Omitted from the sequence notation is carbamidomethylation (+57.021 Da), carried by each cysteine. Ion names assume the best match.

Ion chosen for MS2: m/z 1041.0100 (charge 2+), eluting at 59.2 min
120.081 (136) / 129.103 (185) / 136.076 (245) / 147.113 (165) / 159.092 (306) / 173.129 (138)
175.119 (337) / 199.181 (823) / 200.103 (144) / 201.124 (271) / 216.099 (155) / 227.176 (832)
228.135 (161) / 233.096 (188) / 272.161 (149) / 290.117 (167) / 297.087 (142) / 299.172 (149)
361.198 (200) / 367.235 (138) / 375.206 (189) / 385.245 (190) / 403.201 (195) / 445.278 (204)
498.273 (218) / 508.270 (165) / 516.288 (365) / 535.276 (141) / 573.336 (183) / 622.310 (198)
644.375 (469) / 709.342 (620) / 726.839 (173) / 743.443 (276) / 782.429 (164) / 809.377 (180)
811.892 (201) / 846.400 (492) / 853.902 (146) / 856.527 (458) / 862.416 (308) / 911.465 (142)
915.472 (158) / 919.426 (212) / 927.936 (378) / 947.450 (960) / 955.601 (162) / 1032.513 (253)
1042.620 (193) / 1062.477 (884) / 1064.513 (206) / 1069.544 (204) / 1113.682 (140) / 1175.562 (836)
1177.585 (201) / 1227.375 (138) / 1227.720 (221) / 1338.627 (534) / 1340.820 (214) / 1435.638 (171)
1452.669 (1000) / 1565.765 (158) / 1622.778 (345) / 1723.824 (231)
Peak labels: 120.081 imm. F; 136.076 imm. Y; 159.092 imm. W; 175.119 y1; 199.181 a2; 227.176 b2; 228.135 int IN; 233.096 int MT; 272.161 int TGI; 290.117 int MTG; 361.198 y2; 403.201 int IMTG; 498.273 b5-H2O; 508.270 y3; 516.288 b5; 622.310 y4; 709.342 y5; 726.839 y11^2; 811.892 y13^2; 846.400 y6; 853.902 y14-NH3^2; 862.416 y14^2; 919.426 y15-NH3^2; 927.936 y15^2; 947.450 y7; 1032.513 p-NH3^2; 1062.477 y8; 1175.562 y9; 1338.627 y10; 1435.638 y11-NH3; 1452.669 y11; 1565.765 y12; 1622.778 y13; 1723.824 y14
Peptide call: LIMTGINYLDTHSNFWR
Assignment confidence: probable, 90%
Modified residues: none | Molecular formula: C95H141N25O26S | Calculated monoisotopic mass: 2080.0200 Da | Neutral mass: 2080.005 Da | Order not shown by the fragments: none

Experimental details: Sample species: Homo sapiens. Fragmentation type: HCD.